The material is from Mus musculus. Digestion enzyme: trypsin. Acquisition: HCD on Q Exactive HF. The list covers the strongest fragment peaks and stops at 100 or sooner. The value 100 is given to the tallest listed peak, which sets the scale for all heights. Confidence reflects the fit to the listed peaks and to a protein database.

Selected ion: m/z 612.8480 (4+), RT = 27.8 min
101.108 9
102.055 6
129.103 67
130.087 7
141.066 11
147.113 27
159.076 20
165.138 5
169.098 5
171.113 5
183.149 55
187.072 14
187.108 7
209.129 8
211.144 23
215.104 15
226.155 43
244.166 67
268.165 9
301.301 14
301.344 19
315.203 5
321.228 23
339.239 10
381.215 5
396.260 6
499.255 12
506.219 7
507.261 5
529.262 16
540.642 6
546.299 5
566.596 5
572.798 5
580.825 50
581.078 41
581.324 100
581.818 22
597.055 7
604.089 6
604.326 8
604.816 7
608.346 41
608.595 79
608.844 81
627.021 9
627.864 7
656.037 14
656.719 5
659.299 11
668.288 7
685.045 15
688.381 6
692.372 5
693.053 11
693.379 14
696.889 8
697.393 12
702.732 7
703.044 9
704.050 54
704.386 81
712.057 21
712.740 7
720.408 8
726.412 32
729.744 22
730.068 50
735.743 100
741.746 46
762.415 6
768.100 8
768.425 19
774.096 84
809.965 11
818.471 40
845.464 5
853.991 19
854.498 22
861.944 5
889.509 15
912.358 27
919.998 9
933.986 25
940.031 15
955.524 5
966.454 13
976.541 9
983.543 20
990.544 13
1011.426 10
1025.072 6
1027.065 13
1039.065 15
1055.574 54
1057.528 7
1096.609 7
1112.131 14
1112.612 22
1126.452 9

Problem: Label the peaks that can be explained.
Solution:
y1 +K: 147.113
y2 +P: 244.166
y3 +A: 315.203
y12²⁺: 627.864
y15²⁺ +PQR: 818.471
y16²⁺ +A: 853.991
y17²⁺ +A: 889.509
y18²⁺ +T: 940.031
y18³⁺: 627.021
y19²⁺ +S: 983.543
y19³⁺: 656.037
y20²⁺ +S: 1027.065
y20³⁺: 685.045
y21²⁺ +G: 1055.574
y21³⁺: 704.050
y22²⁺ +L: 1112.131
y22³⁺: 741.746
y23³⁺ +P: 774.096
y23⁴⁺: 580.825
b2 +KP: 226.155
b3 +L: 339.239
b4 +G: 396.260
b20³⁺: 688.381
b21³⁺ +A: 712.057
b22³⁺ +A: 735.743
b23³⁺ +P: 768.100
y1-H2O: 129.103
y1-NH3: 130.087
y9-H2O: 955.524
y13-NH3²⁺: 697.393
y15-NH3²⁺: 809.965
y16-NH3²⁺: 845.464
b2-NH3: 209.129
b3-H2O: 321.228
a1: 101.108
parent-H2O⁴⁺: 608.346
parent-NH3⁴⁺: 608.595
int(AP): 169.098
int(LG): 171.113
int(PL-CO): 183.149
int(PL): 211.144
int(PLG): 268.165
y23⁴⁺ 13C: 581.078
y23⁴⁺ 13C2: 581.324
parent-NH3⁴⁺ 13C: 608.844
y21³⁺ 13C: 704.386
y16²⁺ 13C: 854.498

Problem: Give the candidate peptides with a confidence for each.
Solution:
1. KPLGSSTAAPQRPIATQRTTAAPK (very strong)